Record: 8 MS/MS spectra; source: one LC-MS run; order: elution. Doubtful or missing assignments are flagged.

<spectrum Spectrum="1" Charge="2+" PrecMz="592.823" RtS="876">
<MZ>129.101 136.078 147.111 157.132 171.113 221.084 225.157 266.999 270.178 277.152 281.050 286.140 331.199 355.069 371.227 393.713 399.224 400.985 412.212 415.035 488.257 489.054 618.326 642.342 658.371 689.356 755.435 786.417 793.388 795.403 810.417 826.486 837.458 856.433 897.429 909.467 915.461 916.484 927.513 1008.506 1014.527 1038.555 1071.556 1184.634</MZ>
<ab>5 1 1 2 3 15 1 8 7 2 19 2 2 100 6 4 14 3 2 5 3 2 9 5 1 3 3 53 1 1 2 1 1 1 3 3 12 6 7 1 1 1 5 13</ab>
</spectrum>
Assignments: 147.111 y1 +K, 618.326 y5, 689.356 y6 +A, 786.417 y7 +P, 393.713 y7++, 915.461 y8 +E, 1014.527 y9 +V, 1071.556 y10 +G, 171.113 b2 +LG, 270.178 b3 +V, 399.224 b4 +E, 129.101 y1-H2O, 371.227 a4, 1184.634 precursor, 286.140 internal GVE
Proposed peptide: LGVEPAPC(+57.02)TLK
Certainty: 0.99
Also possible: none in contention

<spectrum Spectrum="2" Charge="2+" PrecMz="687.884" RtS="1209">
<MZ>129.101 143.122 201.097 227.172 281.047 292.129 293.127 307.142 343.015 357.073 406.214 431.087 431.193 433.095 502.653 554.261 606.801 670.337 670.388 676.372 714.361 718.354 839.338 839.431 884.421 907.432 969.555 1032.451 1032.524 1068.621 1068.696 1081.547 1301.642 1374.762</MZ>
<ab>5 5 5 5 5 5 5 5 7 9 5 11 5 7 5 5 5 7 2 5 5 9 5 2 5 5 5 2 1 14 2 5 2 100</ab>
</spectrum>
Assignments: 307.142 y2 +C(+57.02)K, 406.214 y3 +V, 907.432 y7, 969.555 b8, 1068.621 b9 +V, 129.101 y1-H2O, 1374.762 precursor
Proposed peptide: VVLRLEC(+57.02)VVC(+57.02)K
Certainty: 0.90
Also possible: none in contention

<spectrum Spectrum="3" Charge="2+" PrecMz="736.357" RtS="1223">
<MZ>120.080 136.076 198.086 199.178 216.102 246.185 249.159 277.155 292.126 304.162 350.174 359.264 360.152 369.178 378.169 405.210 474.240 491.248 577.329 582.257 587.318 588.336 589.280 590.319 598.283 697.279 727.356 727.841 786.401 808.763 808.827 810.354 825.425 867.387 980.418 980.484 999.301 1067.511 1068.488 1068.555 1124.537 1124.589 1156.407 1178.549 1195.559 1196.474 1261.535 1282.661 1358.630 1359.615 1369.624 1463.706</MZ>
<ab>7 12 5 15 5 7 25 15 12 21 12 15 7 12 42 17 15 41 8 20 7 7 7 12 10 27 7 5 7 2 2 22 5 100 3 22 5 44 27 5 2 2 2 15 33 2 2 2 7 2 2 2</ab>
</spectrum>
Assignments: 304.162 y2 +ER, 582.257 y4 +YD, 697.279 y5 +D, 810.354 y6 +L, 867.387 y7 +G, 980.484 y8 +L, 1067.511 y9 +S, 1195.559 y10 +Q, 598.283 y10++, 1358.630 y11 +Y, 277.155 b2 +IY, 405.210 b3 +Q, 1178.549 y10-NH3, 589.280 y10-H2O++, 474.240 b4-H2O, 587.318 b5-H2O, 249.159 a2, 727.356 precursor-H2O++, 727.841 precursor-NH3++, 136.076 imm Y
Proposed peptide: IYQSLGLDYDER
Certainty: 0.99
Also possible: none in contention

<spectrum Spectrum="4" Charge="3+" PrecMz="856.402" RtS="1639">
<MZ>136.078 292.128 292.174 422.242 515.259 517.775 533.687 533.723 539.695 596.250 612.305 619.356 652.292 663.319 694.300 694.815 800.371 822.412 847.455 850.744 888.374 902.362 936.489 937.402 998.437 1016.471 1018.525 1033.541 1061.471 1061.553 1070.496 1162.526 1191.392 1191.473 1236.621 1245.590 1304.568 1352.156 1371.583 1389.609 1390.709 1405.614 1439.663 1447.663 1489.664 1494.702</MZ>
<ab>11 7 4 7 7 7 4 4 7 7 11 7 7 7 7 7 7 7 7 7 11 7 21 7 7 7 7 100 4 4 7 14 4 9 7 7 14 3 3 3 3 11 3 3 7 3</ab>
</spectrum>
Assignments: 515.259 y4, 612.305 y5 +P, 936.489 y8 +PLN, 1033.541 y9 +P, 539.695 b8++, 1191.473 b9 +L, 596.250 b9++, 1304.568 b10 +L, 1405.614 b11 +T, 822.412 y7-NH3, 694.300 b11-H2O++, 422.242 internal PPLN, 136.078 imm Y
Proposed peptide: C(+57.02)EPEDHYFLLTEPPLNPPENR
Certainty: 0.90
Also possible: none in contention

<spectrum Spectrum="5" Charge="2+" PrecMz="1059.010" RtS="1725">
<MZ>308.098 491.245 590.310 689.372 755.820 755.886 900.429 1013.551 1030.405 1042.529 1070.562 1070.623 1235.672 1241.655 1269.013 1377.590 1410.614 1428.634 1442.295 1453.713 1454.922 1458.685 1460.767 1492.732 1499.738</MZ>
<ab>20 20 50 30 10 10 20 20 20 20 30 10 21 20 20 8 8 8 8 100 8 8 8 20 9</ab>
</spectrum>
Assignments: 491.245 y4, 590.310 y5 +V, 689.372 y6 +V, 1013.551 y9 +PNL, 1241.655 y12 +GNG, 1453.713 y14 +PD, 755.886 y15++ +G, 1428.634 b13, 1492.732 y15-H2O, 900.429 y17-H2O++, 1030.405 b9-NH3, 1410.614 b13-H2O
Proposed peptide: IWC(+57.02)FGPDGNGPNLVVDQTK
Certainty: 0.90
Also possible: none in contention

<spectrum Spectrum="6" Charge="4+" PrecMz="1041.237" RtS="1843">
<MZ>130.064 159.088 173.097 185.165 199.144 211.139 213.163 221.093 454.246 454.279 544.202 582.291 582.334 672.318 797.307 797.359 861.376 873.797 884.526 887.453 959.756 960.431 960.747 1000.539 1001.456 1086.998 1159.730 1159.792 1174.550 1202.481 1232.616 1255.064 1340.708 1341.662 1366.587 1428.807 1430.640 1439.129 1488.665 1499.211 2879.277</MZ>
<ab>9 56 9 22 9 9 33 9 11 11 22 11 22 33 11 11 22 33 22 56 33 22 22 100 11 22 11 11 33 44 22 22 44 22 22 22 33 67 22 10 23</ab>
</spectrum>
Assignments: 672.318 y6, 1202.481 y10, 1086.998 y18++, 1439.129 y25++, 959.756 y25+++, 1488.665 y26++ +V, 213.163 b2 +VI, 887.453 b9, 1000.539 b10 +L, 1430.640 y25-NH3++, 185.165 a2
Proposed peptide: VILDTGSSNLWVPSADC(+57.02)SSLAC(+57.02)FLHTKYDHDSSSTYK
Certainty: 0.60
Also possible: none in contention

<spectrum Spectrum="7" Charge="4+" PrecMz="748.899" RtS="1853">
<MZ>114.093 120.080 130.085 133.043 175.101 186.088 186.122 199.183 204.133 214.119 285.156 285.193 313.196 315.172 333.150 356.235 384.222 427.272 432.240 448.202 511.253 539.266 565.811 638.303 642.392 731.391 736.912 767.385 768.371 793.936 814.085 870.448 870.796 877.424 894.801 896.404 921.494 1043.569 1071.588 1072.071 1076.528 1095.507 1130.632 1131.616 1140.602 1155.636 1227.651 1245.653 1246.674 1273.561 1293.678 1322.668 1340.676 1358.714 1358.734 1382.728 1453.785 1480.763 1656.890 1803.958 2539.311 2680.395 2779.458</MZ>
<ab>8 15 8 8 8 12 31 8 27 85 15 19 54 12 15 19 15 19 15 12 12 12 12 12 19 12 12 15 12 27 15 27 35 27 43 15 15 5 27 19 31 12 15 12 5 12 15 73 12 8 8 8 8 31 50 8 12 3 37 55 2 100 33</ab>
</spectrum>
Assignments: 204.133 y2 +GK, 432.240 y4 +VE, 642.392 y6 +PI, 1130.632 y11, 565.811 y11++, 1245.653 y12 +D, 1358.734 y13 +I, 1656.890 y16 +ANL, 1803.958 y17 +F, 1071.588 y21++, 870.448 y25+++, 2680.395 y26 +A, 1340.676 y26++, 2779.458 y27 +V, 214.119 b3 +GGV, 384.222 b5 +VA, 1076.528 b12, 130.085 y1-NH3, 315.172 y3-H2O, 1227.651 y12-H2O, 1453.785 y14-H2O, 1131.616 y22-NH3++, 186.122 a3, 186.088 internal AN, 120.080 imm F, 133.043 imm C(cam)
Proposed peptide: GGVVAAVC(+57.02)HGPAIFANLIDTSSGRPIVEGK
Certainty: 0.90
Also possible: none in contention

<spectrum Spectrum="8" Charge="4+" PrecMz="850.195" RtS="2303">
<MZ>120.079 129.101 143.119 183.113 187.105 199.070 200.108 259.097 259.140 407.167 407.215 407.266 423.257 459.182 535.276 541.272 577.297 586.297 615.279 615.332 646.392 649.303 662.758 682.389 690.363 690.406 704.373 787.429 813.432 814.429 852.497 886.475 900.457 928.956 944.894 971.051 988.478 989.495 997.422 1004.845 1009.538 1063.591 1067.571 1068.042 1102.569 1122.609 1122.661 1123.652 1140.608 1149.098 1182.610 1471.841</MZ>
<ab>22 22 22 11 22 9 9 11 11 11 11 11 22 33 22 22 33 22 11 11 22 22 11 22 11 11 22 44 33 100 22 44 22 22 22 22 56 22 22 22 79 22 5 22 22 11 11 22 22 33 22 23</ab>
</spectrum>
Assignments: 423.257 y3 +YLK, 1067.571 y18++, 1149.098 y19++ +Y, 407.215 b3 +KFM, 535.276 b4 +Q, 649.303 b5 +N, 988.478 b8 +PLE, 259.140 b2-NH3, 120.079 imm F
Proposed peptide: KFMQNPLEIYVDDEAKLTLHGLQQYYLK
Certainty: 0.45
Also possible: KFMQNPLEIYVDDEAKLTLHGLQQYYIK 0.45
I/L variants: identical fragment masses.

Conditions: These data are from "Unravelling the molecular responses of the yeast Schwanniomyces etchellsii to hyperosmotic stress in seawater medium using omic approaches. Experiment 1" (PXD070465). Conditions of this sample: organism: Schwanniomyces etchellsii; strain: CECT 11406; material: yeast cells. The protease used was trypsin. Instrument | TripleTOF 6600+.